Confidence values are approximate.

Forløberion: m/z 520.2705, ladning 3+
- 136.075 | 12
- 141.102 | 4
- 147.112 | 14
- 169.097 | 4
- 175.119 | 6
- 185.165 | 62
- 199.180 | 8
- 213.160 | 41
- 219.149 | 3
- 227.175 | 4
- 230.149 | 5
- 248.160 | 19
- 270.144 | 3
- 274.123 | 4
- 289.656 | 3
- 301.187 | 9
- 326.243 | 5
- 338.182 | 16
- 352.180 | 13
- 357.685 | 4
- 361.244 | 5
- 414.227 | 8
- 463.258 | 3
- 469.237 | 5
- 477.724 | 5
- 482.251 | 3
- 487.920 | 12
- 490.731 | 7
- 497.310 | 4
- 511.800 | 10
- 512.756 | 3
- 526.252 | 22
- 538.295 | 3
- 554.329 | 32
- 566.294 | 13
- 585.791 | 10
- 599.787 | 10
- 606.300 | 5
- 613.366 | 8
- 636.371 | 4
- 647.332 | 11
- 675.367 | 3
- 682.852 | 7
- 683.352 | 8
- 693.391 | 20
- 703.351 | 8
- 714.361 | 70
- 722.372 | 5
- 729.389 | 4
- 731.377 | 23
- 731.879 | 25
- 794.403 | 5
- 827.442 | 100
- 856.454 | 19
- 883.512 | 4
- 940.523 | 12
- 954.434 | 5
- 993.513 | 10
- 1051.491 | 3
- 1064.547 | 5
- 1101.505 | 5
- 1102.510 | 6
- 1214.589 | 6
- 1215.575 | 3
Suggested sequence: PPATQAHYGGAFLTK [99%]
Chemical formula: C72H107N19O20
Calculated monoisotopic mass: 1557.7940 Da
Backbone bonds with an ion: 13 of 14
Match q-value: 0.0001
From protein: Retinol dehydrogenase 5 (RDH5, Q92781)
Protein positions: 230-244
Organism: Homo sapiens
Order taken from the database: T4-Q5
Peak labels: Y immonium 136.075, y1 147.112, y2-18 230.149, y2 248.160, int. PAT 270.144, b7(2+) 352.180, y3 361.244, int. PATQA 469.237, y14(3+) 487.920, b10(2+) 490.731, b11(2+) 526.252, a6 538.295, b6 566.294, b12(2+) 599.787, int. PATQAH 606.300, y6 636.371, y12(2+) 647.332, y13(2+) 682.852, y13(2+) iso1 683.352, y7 693.391, b7 703.351, y14-18(2+) 722.372, y14(2+) 731.377, y14(2+) iso1 731.879, y8 856.454, y9 993.513, b11 1051.491, y10 1064.547

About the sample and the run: The sample was prepared from Homo sapiens. For digestion, trypsin was used. Which instrument? Orbitrap Fusion Lumos.